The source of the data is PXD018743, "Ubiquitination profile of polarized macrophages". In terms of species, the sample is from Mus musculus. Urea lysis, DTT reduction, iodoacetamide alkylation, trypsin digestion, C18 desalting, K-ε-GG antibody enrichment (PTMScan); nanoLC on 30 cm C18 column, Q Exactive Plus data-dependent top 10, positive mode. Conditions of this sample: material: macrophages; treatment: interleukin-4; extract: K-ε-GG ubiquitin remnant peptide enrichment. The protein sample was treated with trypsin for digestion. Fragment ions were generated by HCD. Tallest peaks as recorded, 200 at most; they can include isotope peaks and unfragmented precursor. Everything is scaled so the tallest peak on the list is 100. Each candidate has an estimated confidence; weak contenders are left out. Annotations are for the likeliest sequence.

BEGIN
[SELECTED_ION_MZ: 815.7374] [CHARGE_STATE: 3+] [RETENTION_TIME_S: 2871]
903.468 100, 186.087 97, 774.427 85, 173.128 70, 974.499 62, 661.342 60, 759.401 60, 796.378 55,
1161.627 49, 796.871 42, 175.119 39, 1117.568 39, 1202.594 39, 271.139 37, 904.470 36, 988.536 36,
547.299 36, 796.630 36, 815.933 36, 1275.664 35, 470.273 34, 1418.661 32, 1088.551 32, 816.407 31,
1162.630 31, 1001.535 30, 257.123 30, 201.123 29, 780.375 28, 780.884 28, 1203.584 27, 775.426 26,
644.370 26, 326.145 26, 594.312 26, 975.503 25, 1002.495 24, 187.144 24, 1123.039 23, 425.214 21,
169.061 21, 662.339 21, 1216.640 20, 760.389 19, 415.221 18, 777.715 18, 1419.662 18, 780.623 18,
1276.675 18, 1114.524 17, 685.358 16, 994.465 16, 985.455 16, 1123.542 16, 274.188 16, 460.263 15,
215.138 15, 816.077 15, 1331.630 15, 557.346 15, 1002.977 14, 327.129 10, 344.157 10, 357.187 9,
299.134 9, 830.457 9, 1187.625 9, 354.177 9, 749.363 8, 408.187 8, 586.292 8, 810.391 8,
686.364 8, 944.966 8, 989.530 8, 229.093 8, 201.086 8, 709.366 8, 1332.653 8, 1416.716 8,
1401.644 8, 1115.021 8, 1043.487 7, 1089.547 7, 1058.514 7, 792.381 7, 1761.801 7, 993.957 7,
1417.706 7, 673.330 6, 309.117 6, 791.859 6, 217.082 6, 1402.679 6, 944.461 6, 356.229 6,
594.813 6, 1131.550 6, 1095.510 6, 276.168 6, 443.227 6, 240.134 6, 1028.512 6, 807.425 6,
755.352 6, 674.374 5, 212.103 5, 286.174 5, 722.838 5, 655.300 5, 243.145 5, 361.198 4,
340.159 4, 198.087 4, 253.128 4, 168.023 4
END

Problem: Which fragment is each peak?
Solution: 175.119 = y1 | 276.168 = y2 | 557.346 = y5 | 644.370 = y6 | 759.401 = y7 | 1001.535 = y8 | 1187.625 = y9 | 594.312 = y9^2+ | 1402.679 = y11 | 944.461 = y15^2+ | 1058.514 = y17^2+ | 1123.039 = y18^2+ | 201.123 = b2 | 1043.487 = b9 | 722.838 = b12^2+ | 1114.524 = y18-NH3^2+ | 173.128 = a2 | 594.813 = y9^2+ M+1 | 944.966 = y15^2+ M+1 | 1115.021 = y18-NH3^2+ M+1 | 1123.542 = y18^2+ M+1

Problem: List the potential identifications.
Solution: TVEDLKNNESQWK(gg)DSPLATR
Certainty: 0.99

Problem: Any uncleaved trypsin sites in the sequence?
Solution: 1 skipped, after K6.

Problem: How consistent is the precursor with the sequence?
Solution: Calc. m/z 815.7383, error -1.1 ppm.

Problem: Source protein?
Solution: Ubiquitin conjugation factor E4 B (Ube4b, Q9ES00), residues 660 to 679 (other genes whose proteins hold it: 1).

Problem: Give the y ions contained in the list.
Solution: y1, y2, y5, y6, y7, y8, y9, y11, y15, y17 and y18.